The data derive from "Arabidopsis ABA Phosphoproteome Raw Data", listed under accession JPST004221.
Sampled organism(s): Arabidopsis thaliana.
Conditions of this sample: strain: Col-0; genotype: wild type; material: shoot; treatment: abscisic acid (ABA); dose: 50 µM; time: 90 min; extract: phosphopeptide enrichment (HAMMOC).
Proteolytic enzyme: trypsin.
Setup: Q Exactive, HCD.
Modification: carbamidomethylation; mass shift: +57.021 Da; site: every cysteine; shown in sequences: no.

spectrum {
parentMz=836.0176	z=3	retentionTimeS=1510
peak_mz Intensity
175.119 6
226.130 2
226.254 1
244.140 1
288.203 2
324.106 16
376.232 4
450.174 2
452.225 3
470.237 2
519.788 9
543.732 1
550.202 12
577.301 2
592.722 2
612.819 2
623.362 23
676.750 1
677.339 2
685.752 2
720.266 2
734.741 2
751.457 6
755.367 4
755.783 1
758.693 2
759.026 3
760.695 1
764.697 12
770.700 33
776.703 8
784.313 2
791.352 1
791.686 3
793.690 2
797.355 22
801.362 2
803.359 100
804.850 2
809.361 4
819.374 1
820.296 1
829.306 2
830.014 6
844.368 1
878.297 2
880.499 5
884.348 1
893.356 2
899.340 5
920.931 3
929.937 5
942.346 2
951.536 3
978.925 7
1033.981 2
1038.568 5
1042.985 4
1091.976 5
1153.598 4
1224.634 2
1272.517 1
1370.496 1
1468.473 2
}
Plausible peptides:
  RS(ph)PEPHDSS(ph)EADSAEKPTHIR - 0.55
  RS(ph)PEPHDS(ph)SEADSAEKPTHIR - 0.45
Measured neutral mass: 2505.031 Da
Ions assigned for the leading candidate:
* 175.119 = y1+
* 226.130 = b2-H3PO4+
* 288.203 = y2+
* 324.106 = b2+
* 376.232 = y6++
* 450.174 = b7++
* 452.225 = b4-H3PO4+
* 519.788 = y9++
* 550.202 = b4+
* 577.301 = y10++
* 592.722 = b10-H3PO4++
* 612.819 = y11++
* 623.362 = y5+
* 677.339 = y12++
* 685.752 = b12-H3PO4++
* 734.741 = b12++
* 751.457 = y6+
* 755.367 = y14-H3PO4++
* 784.313 = b6+
* 801.362 = b7-H3PO4+
* 803.359 = precursor-H3PO4+++
* 829.306 = b15-H3PO4++
* 830.014 = precursor-H2O+++
* 878.297 = b15++
* 880.499 = y7+
* 893.356 = b16-H3PO4++
* 899.340 = b7+
* 929.937 = y17-H3PO4++
* 942.346 = b16++
* 951.536 = y8+
* 978.925 = y17++
* 1038.568 = y9+
* 1042.985 = y19-H3PO4++
* 1091.976 = y19++
* 1153.598 = y10+
* 1224.634 = y11+
* 1370.496 = b12-H3PO4+
* 1468.473 = b12+